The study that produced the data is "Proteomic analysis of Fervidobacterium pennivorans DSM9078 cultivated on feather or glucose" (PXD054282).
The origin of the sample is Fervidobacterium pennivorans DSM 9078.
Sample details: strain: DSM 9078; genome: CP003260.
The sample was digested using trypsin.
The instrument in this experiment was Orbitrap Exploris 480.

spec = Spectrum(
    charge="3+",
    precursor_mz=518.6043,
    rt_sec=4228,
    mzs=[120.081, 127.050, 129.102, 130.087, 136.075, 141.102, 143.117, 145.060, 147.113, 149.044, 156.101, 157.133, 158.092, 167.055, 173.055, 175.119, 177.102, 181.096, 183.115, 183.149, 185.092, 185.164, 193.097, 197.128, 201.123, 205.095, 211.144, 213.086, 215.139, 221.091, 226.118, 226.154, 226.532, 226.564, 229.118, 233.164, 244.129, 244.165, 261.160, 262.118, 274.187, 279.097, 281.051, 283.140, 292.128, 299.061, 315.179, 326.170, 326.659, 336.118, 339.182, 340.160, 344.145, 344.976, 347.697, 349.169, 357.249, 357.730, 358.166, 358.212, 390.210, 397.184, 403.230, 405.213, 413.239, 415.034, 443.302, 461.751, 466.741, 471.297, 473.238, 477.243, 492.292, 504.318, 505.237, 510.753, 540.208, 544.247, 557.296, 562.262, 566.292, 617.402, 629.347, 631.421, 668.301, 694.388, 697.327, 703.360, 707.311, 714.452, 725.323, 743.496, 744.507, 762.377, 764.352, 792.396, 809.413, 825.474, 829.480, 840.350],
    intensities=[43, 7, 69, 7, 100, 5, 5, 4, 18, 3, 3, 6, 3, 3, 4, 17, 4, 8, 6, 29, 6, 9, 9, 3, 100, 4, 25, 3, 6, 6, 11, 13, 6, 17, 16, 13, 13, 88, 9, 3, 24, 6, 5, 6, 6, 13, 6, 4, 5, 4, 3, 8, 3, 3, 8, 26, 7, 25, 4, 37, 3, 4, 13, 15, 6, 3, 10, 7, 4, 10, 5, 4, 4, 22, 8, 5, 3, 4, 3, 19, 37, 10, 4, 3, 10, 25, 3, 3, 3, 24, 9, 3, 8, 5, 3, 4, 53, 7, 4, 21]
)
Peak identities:
  147.11 y1 +K
  244.17 y2 +P
  357.25 y3 +I
  504.32 y4 +F
  617.40 y5 +I
  714.45 y6 +P
  357.73 y6++
  829.48 y7 +D
  173.06 b2 +GD
  505.24 b5 +KGF
  562.26 b6 +G
  725.32 b7 +Y
  840.35 b8 +D
  129.10 y1-H2O
  130.09 y1-NH3
  226.15 y2-H2O
  283.14 b3-H2O
  340.16 b4-H2O
  544.25 b6-H2O
  707.31 b7-H2O
  145.06 a2
  477.24 a5
  697.33 a7
  262.12 internal GFG
  326.17 internal DPI
  336.12 internal GYD
  358.21 internal PIF
  390.21 internal KGFG
  471.30 internal PIFI
  473.24 internal DPIF
  120.08 imm F
  136.08 imm Y
Assignment: GDKGFGYDPIFIPK (0.99)
Mods: none
Molecular formula: C75H108N16O20
Cleavages seen: 10 of 13
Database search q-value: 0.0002
Protein: dITP/XTP pyrophosphatase (Ferpe_0044, H9U9L3)
Location: 156-169
Species: Fervidobacterium pennivorans
Order not fixed by the main ion series: G1-D2, K3-F5